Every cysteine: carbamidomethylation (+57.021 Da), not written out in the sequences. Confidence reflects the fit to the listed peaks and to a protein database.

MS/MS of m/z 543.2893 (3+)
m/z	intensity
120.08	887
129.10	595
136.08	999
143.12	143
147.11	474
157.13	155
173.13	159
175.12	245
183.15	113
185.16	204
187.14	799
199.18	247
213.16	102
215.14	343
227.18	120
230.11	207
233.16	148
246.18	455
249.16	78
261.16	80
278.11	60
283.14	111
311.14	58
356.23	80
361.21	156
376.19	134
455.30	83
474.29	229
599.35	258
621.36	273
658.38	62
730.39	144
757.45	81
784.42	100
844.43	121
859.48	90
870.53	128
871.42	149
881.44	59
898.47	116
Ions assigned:
y(1) +K 147.11
y(2) +V 246.18
y(3) +D 361.21
y(4) +L 474.29
y(5) +F 621.36
y(6) +Y 784.42
y(7) +N 898.47
b(3) +KQV 356.23
b(4) +V 455.30
b(6) +SG 599.35
b(7) +M 730.39
b(8) +N 844.43
y(1)-18 129.10
y(7)-17 881.44
b(2)-18^2+ 120.08
int. FL-28 233.16
int. FL 261.16
int. NY 278.11
int. YF-28 283.14
int. YF 311.14
int. FLD 376.19
Y immonium 136.08
Plausible peptides:
1. KQVVSGMNYFLDVK, probability 99%
Molecular formula: C74H118N18O21S
Error: +1.3 ppm
Matched intensity: 62%
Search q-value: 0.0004
Order not shown by the fragments: K1-V3, S5-G6

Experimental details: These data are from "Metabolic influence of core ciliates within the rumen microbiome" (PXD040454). The sample analysed here came from Capra hircus. Genome-centric metaproteomics of rumen fluid from lactating cattle and goats fed a control diet or a diet supplemented with corn oil and wheat starch, to describe the metabolic niches of rumen protozoa (ciliates) relative to bacteria and their link to methane emission. This dataset holds goat rumen fluid metaproteomes. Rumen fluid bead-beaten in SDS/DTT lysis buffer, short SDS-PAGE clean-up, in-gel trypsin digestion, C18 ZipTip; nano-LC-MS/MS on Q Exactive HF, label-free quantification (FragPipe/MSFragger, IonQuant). Recorded for this sample: material: rumen fluid. Proteins were digested with trypsin. The spectra were recorded on Q Exactive HF.